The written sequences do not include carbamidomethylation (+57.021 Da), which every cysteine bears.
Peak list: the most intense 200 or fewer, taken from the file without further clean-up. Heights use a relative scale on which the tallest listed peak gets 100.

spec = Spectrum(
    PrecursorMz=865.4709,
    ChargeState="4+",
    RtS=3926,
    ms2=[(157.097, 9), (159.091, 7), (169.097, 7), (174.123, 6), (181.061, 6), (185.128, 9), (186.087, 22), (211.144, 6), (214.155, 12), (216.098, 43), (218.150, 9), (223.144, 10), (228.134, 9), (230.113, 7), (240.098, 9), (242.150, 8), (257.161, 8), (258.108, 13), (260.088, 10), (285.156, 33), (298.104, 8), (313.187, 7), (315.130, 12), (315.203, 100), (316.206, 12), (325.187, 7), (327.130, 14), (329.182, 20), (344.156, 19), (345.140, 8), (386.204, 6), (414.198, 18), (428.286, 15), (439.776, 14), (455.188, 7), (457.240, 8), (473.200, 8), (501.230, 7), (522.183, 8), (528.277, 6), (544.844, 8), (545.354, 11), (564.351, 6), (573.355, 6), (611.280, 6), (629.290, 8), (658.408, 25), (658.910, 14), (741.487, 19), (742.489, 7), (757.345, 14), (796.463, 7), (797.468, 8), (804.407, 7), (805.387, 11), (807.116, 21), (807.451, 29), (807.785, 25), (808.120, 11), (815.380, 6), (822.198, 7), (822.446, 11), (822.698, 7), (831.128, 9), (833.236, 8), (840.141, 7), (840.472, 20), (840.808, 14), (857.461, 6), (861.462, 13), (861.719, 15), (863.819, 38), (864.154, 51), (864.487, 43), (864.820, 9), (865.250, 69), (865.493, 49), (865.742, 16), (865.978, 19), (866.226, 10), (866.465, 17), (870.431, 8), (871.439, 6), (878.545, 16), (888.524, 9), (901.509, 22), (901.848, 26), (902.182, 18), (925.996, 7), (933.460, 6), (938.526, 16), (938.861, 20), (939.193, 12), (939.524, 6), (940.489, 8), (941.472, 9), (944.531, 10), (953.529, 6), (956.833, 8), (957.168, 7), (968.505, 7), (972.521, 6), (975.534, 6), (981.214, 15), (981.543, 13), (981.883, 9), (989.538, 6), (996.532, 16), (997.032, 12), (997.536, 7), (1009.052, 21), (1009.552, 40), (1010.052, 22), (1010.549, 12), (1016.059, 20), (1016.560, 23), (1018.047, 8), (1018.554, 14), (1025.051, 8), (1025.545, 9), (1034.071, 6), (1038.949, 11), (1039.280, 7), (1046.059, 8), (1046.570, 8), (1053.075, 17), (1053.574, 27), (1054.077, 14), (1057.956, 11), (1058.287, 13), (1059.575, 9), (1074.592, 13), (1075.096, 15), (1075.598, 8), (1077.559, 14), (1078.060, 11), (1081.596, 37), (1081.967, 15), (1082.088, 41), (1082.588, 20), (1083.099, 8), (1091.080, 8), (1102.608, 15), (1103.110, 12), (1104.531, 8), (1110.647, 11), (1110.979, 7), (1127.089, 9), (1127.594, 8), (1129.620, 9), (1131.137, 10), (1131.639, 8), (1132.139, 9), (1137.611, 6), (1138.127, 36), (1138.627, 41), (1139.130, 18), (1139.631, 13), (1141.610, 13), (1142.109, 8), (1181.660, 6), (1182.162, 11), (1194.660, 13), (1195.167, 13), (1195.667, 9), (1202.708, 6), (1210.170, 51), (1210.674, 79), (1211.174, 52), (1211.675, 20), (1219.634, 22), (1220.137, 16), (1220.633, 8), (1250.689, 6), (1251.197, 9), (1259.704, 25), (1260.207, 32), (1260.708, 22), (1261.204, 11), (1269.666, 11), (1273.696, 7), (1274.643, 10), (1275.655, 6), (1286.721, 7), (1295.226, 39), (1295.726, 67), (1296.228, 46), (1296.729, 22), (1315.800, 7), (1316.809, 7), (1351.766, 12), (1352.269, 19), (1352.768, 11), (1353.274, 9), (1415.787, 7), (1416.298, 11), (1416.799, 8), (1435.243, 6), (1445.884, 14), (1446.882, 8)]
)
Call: VGQESQQIAVGTLLEMRSTDLGGPLHSLIIPAK (confidence 99%)
Chemical formula: C151H256N42O48S; Precursor mass error: -1.7 ppm; Explained intensity: 58%; Bond coverage: 22 of 32; Protein: diphthine methyl ester synthase (Dph5, Q8IN02); Position in protein: 225-257; Taxon: Drosophila melanogaster; Neutral mass: 3457.854 Da; Order not shown by the fragments: V1-G2, M16-D20, L21-G22, P24-L25, S27-I29, A32-K33
Matched peaks:
b2 157.097
internal PA 169.097
internal IA 185.128
internal GQ 186.087
internal PL 211.144
internal QI-CO 214.155
internal SQ 216.098
y2 218.150
internal AVG 228.134
internal QE-CO 230.113
internal QE-H2O 240.098
internal QI 242.150
a3 257.161
internal QE 258.108
b3 285.156
internal QIA 313.187
internal GQE 315.130
y3 315.203
y3 13C 316.206
internal LGGP 325.187
internal QES-H2O 327.130
internal AVGT 329.182
internal SQQ 344.156
internal QES 345.140
a4 386.204
b4 414.198
y4 428.286
y8++ 439.776
internal SQQI 457.240
internal QESQ 473.200
b5 501.230
y10++ 544.844
y11-H2O++ 564.351
y11++ 573.355
b6-H2O 611.280
b6 629.290
y13++ 658.408
y13++ 13C 658.910
y7 741.487
y7 13C 742.489
b7 757.345
y23+++ 807.116
y23+++ 13C 807.451
y23+++ 13C2 807.785
y23+++ 13C3 808.120
y24+++ 840.141
y24+++ 13C 840.472
y24+++ 13C2 840.808
y25+++ 863.819
y25+++ 13C 864.154
y25+++ 13C2 864.487
y25+++ 13C3 864.820
b8 870.431
b8 13C 871.439
y8 878.545
y26+++ 901.509
y26+++ 13C 901.848
y26+++ 13C2 902.182
b9 941.472
y18-H2O++ 944.531
y18++ 953.529
y19-H2O++ 1009.052
y19-H2O++ 13C 1009.552
y19-H2O++ 13C2 1010.052
y19-H2O++ 13C3 1010.549
y19++ 1018.047
y19++ 13C 1018.554
y20++ 1074.592
y20++ 13C 1075.096
y20++ 13C2 1075.598
y21++ 1131.137
y21++ 13C 1131.639
y21++ 13C2 1132.139
y22++ 1181.660
y22++ 13C 1182.162
y23++ 1210.170
y23++ 13C 1210.674
y23++ 13C2 1211.174
y23++ 13C3 1211.675
y24-H2O++ 1250.689
y24-H2O++ 13C 1251.197
y24++ 1259.704
y24++ 13C 1260.207
y24++ 13C2 1260.708
y24++ 13C3 1261.204
y25-NH3++ 1286.721
y25++ 1295.226
y25++ 13C 1295.726
y25++ 13C2 1296.228
y25++ 13C3 1296.729
y13 1315.800
y13 13C 1316.809
y26++ 1351.766
y26++ 13C 1352.269
y26++ 13C2 1352.768
y26++ 13C3 1353.274
y27++ 1415.787
y27++ 13C 1416.298
y27++ 13C2 1416.799

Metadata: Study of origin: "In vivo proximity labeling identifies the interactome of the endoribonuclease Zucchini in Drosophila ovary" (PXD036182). Organism(s): Drosophila melanogaster. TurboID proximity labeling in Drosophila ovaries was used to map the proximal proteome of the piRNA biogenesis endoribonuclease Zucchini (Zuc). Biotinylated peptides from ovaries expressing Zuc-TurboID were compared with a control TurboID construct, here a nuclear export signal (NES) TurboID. Sample conditions: material: ovary; genotype: transgenic Zucchini-TurboID; treatment: bait: Zucchini-TurboID; extract: streptavidin-enriched biotinylated peptides. Proteolysis: trypsin. The mass spectrometer used was Orbitrap Eclipse, with HCD as the fragmentation method.